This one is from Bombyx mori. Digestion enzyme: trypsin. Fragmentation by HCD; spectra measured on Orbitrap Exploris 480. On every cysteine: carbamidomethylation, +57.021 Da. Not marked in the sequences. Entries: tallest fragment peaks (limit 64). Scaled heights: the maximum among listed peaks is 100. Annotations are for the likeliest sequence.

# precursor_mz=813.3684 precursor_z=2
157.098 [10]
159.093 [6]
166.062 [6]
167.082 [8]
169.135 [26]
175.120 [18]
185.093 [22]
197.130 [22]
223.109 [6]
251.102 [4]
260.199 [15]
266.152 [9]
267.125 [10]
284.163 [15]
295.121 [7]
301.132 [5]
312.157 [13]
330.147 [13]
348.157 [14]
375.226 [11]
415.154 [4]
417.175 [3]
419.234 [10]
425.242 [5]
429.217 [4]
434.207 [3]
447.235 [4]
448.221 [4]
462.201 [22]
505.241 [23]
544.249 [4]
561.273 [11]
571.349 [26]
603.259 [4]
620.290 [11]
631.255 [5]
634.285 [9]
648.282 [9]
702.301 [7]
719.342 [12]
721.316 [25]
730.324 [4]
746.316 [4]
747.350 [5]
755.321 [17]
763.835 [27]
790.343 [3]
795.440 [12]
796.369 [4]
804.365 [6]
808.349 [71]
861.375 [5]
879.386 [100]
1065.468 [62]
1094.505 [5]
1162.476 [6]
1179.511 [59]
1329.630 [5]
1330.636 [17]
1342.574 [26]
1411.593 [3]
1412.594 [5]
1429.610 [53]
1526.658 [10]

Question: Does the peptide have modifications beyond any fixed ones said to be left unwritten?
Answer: No, there is none to report.

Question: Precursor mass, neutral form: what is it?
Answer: 1624.722 Da, obtained as 2 × (m/z − 1.00728).

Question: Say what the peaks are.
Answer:
y1 +R	175.12
y4 +GSE	448.22
y5 +G	505.24
y6 +E	634.29
y7 +S	721.32
y8 +S	808.35
y9 +A	879.39
y10 +W	1065.47
y11 +N	1179.51
y12 +Y	1342.57
y13 +S	1429.61
y14 +P	1526.66
y14++	763.84
b2 +VP	197.13
b3 +S	284.16
b5 +YN	561.27
b6 +W	747.35
y8-H2O	790.34
y9-H2O	861.38
y11-NH3	1162.48
y13-H2O	1411.59
y13-NH3	1412.59
y14-NH3++	755.32
b3-H2O	266.15
b4-H2O	429.22
b5-NH3	544.25
b6-NH3	730.32
a2	169.14
precursor-H2O++	804.37
internal PS-CO	157.10
internal PS-H2O	167.08
internal PS	185.09
internal SY-CO	223.11
internal SY	251.10
internal NW	301.13
internal PSY-H2O	330.15
internal PSY	348.16
internal PSYN	462.20
internal PSYNW	648.28
immonium W	159.09

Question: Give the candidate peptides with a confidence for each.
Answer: VPSYNWASSEGGSER (high)

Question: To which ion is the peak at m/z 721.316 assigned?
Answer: m/z 721.316 is identified as y7, representing the last 7 residues (SEGGSER), charge 1+.

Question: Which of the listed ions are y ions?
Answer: y1, y4, y5, y6, y7, y8, y9, y10, y11, y12, y13 and y14.

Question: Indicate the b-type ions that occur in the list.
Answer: b2, b3, b5 and b6.

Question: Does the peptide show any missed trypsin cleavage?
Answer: No missed cleavages.